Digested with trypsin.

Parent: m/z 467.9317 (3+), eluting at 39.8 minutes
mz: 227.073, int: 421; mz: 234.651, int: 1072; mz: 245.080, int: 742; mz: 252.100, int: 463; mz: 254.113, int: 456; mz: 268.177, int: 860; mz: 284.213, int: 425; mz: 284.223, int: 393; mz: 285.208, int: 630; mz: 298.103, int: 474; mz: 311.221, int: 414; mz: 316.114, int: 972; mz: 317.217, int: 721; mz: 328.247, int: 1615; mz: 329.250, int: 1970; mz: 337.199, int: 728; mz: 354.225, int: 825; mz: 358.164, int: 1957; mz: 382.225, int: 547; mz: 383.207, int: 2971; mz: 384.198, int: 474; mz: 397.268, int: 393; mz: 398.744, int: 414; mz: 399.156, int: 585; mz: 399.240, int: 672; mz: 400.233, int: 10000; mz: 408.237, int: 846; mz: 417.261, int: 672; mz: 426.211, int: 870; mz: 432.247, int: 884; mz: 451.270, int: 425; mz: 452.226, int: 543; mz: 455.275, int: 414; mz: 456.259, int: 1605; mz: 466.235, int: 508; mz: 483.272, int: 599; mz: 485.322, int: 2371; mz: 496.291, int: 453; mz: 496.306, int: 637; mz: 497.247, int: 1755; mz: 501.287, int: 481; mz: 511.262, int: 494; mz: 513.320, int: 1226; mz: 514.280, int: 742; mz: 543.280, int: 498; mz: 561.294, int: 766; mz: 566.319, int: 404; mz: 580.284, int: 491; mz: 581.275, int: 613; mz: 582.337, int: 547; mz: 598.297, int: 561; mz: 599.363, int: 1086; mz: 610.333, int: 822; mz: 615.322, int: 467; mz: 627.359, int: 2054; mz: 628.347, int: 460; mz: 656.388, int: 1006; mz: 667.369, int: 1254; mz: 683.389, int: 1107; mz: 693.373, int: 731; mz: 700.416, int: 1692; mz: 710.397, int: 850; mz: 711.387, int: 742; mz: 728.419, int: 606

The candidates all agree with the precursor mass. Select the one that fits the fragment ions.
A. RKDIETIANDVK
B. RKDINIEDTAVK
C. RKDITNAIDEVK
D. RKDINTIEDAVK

(D)
The b and y ion matches total 4 for A, 7 for B, 6 for C and 10 for D.

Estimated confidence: 99%
Peak labels: b2-NH3 268.177, b2 285.208, int. EDA 316.114, y3 317.217, int. IED 358.164, b3-H2O 382.225, b3-NH3 383.207, b3 400.233, y4 432.247, a4 485.322, b4-NH3 496.291, b4 513.320, b9++ 543.280, y5 561.294, b5-NH3 610.333, b5 627.359, b11++ 628.347, a6 700.416, b6-H2O 710.397, b6-NH3 711.387, b6 728.419